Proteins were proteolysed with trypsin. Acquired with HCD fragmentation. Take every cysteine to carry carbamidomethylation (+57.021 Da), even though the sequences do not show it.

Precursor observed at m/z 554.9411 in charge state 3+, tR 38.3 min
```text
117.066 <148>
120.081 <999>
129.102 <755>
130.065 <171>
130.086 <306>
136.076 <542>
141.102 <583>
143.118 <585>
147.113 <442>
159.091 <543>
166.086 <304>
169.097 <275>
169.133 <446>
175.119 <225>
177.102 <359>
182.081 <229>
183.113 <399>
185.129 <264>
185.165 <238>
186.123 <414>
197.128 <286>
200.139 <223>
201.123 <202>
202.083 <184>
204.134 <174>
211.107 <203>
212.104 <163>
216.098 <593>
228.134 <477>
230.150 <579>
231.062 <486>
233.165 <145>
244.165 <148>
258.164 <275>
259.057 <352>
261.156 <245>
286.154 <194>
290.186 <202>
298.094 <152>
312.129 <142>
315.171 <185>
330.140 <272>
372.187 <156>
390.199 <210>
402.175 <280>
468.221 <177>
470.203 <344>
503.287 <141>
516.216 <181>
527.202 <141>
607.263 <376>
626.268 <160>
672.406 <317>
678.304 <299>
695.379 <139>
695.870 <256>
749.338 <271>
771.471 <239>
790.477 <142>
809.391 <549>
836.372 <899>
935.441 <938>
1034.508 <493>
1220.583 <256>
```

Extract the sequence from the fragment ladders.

A precursor at m/z 554.9411 with charge 3+ means a neutral mass of 1661.801 Da.

y ions, from the C-terminus, starting at water plus a proton (19.018):
y1 147.113: +128.095 = K
y3 470.203: +323.090 = a gap that may be C(+57.02) + Y (this step gives no order)
y4 607.263: +137.060 = H
y5 678.304: +71.041 = A
y6 749.338: +71.034 = A
y7 836.372: +87.034 = S
y8 935.441: +99.069 = V
y9 1034.508: +99.067 = V
y10 1220.583: +186.075 = W
Between the last y ion and the whole peptide (MH+): 442.23 = residues not identified by this step

b ladder from the N-terminus, baseline proton = 1.007:
b2 228.134: +227.127 = a gap that may be A + R, or L/I + N, or Q + V (this step gives no order)
b3 315.171: +87.037 = S

From b 315.171, y 1220.583 and the neutral mass: 128.06 = Q

Sequence with mass gaps: <gap 227.127>SQWVVSAAH<gap 323.090>K.

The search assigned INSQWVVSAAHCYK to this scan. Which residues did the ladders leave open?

227.127 Da is IN, whose residues add up to 227.127.
323.090 Da is C[+57.0215]Y, whose residues add up to 323.094.
The whole peptide comes to 1661.798 Da, against 1661.801 measured.

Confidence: very strong
Peak labels: 129.102 -> y1-H2O; 130.086 -> y1-NH3; 136.076 -> immonium Y; 147.113 -> y1; 159.091 -> immonium W; 200.139 -> a2; 211.107 -> b2-NH3; 228.134 -> b2; 312.129 -> internal-NSQ-H2O; 315.171 -> b3; 330.140 -> internal-NSQ; 402.175 -> internal-SQW; 468.221 -> y8^2; 470.203 -> y3; 516.216 -> internal-NSQW; 607.263 -> y4; 678.304 -> y5; 749.338 -> y6; 836.372 -> y7; 935.441 -> y8; 1034.508 -> y9; 1220.583 -> y10